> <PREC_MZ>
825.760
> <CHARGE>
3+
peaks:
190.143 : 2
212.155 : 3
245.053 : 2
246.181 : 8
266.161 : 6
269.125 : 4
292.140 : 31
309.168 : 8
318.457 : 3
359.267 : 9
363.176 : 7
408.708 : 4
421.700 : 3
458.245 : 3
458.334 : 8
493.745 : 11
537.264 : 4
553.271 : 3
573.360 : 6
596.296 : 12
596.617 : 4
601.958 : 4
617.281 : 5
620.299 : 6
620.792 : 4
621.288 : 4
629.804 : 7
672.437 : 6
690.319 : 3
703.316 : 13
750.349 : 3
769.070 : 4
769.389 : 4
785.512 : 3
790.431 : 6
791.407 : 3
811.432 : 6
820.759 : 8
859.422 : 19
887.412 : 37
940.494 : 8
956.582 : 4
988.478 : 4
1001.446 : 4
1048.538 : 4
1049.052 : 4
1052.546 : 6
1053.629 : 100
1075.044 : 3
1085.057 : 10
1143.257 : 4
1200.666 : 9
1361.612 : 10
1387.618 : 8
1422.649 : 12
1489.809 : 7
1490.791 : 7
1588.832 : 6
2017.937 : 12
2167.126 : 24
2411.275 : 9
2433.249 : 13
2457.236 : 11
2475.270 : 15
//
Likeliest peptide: (+43.01)-KHASEPGHVSTTM(+15.99)PGNIVDVLVK, possible / K(+43.01)HASEPGHVSTTM(+15.99)PGNIVDVLVK, possible
Identified fragments under the best match:
mz,ion
1053.63,y10
887.41,b8
292.14,b2-NH3
2167.13,y21
859.42,a8
2475.27,precursor
703.32,b13-NH3++
2017.94,b19
1422.65,b13
493.75,b9++
359.27,y3
1200.67,y11
309.17,b2
458.33,y4
940.49,y18++
246.18,y2
363.18,b3-NH3
1489.81,y14
629.80,b12-NH3++
573.36,y5
672.44,y6
956.58,y9
269.13,internal PGN
1048.54,y20++
537.26,b10++
785.51,y7
750.35,b7
1075.04,y21-H2O++

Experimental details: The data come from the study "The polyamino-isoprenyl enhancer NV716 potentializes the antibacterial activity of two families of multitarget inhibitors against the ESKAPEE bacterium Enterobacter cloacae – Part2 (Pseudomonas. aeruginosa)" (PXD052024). The sample was obtained from Pseudomonas aeruginosa BWHPSA046. Experimental condition: strain: PAO1; material: total cell lysate; extract: streptavidin enrichment of desthiobiotin-clicked proteins. The sample was digested using trypsin. What were the spectra measured on? Q Exactive Plus. Multiply charged fragments may be listed at their singly charged m/z, since the data were charge-deconvoluted.